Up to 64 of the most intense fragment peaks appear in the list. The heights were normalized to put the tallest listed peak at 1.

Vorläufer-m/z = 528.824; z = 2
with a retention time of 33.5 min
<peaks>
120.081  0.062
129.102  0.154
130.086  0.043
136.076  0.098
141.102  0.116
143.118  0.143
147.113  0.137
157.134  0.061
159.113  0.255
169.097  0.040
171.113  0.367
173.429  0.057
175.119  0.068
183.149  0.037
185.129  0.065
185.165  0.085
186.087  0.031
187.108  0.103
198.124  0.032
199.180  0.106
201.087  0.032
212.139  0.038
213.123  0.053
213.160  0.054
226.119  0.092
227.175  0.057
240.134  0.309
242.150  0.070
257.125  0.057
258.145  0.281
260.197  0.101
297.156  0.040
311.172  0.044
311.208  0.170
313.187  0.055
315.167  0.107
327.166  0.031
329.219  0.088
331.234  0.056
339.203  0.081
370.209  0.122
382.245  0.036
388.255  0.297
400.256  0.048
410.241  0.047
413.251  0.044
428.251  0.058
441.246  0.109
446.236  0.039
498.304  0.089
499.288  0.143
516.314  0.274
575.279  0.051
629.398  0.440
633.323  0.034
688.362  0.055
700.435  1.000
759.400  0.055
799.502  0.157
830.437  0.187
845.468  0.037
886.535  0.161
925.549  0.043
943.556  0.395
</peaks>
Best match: LGSVAIQGALK (very high, 99%)
Mods: none; Intensity explained: 73%; Bond coverage: 10 of 10; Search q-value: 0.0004
Marked peaks: 147.113 is y1, 260.197 is y2, 331.234 is y3, 388.255 is y4, 516.314 is y5, 629.398 is y6, 700.435 is y7, 799.502 is y8, 400.256 is y8^2, 886.535 is y9, 943.556 is y10, 171.113 is b2, 258.145 is b3, 428.251 is b5, 129.102 is y1-H2O, 130.086 is y1-NH3, 499.288 is y5-NH3, 925.549 is y10-H2O, 240.134 is b3-H2O, 339.203 is b4-H2O, 410.241 is b5-H2O, 143.118 is a2, 157.134 is internal AI-CO, 159.113 is internal SV-CO, 169.097 is internal SV-H2O, 185.129 is internal AI, 186.087 is internal QG, 187.108 is internal SV, 242.150 is internal IQ, 257.125 is internal QGA, 313.187 is internal AIQ, 315.167 is internal GSVA, 370.209 is internal AIQG

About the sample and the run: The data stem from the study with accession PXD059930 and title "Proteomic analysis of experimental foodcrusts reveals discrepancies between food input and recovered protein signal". For digestion, trypsin was used. Fragmentation was carried out by HCD, with Orbitrap Fusion as the instrument.